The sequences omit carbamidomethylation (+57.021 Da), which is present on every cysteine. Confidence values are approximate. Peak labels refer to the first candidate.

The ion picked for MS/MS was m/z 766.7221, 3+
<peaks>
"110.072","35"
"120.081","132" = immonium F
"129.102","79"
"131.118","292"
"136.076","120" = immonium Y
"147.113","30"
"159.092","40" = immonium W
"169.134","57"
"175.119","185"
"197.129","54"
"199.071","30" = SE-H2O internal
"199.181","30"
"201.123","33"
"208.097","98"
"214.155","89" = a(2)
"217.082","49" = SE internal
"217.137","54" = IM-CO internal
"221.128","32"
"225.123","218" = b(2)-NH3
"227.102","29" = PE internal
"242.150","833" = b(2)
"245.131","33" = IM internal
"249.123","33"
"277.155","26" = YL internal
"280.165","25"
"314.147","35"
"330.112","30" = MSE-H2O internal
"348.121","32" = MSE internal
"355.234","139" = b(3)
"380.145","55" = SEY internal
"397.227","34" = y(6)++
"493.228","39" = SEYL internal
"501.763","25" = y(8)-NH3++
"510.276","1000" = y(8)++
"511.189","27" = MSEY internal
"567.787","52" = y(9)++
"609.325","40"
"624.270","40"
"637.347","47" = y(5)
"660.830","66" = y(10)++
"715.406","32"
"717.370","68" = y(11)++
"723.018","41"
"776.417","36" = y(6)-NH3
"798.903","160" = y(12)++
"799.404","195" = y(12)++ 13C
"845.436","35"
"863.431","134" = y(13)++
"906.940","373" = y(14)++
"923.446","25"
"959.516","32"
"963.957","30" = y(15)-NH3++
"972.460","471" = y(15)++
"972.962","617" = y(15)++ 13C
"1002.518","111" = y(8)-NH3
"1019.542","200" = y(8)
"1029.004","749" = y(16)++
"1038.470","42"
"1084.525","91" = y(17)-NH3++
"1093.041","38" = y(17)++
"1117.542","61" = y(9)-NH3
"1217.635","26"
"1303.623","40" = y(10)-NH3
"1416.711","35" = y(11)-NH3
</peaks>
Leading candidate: LQIMSEYLWDPERRMFLA
How sure: confident
PTMs: none
Calculated mass: 2297.1337 Da
Mass error: +4.7 ppm
Cleavages seen: 12 of 17
Order not fixed by the main ion series: P11-E12, R14-A18

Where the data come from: The sample comes from Homo sapiens. Peptides were fragmented with HCD.